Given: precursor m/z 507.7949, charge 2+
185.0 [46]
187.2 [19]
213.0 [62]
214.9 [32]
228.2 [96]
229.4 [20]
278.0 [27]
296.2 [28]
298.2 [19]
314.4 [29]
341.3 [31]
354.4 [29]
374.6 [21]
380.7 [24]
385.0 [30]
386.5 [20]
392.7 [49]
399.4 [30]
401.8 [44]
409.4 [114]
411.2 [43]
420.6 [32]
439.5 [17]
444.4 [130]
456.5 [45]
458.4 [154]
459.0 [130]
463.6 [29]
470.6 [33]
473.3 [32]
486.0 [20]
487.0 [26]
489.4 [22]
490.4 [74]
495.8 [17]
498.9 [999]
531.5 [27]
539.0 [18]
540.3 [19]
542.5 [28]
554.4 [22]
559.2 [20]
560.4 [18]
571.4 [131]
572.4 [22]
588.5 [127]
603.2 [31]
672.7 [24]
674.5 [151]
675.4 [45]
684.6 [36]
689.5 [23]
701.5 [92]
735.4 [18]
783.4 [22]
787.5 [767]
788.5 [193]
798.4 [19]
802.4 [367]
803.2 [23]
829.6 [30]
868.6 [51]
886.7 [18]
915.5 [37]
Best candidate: QVIDDILAK
Match probability: 0.98
Modifications: none
Chemical formula: C45H79N11O15
Mass error: -0.5 ppm
Matched intensity: 55%
Measured neutral mass: 1013.575 Da
Ions assigned: b(2)+ (228.2); y(3)-NH3+ (314.4); b(3)+ (341.3); y(4)+ (444.4); b(4)+ (456.5); prec-H2O++ (498.9); y(5)-NH3+ (542.5); b(5)-NH3+ (554.4); b(5)+ (571.4); b(5)+ isotope (572.4); y(6)+ (674.5); y(6)+ isotope (675.4); b(6)+ (684.6); y(7)+ (787.5); y(7)+ isotope (788.5)

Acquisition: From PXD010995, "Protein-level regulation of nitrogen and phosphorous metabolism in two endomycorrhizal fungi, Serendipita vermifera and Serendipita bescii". Sample source (organism): Serendipita vermifera MAFF 305830. Sample conditions: method: 2D LC-MS/MS, LTQ Orbitrap. Protease for the digest: trypsin. Fragment m/z values are accurate only to about 0.5.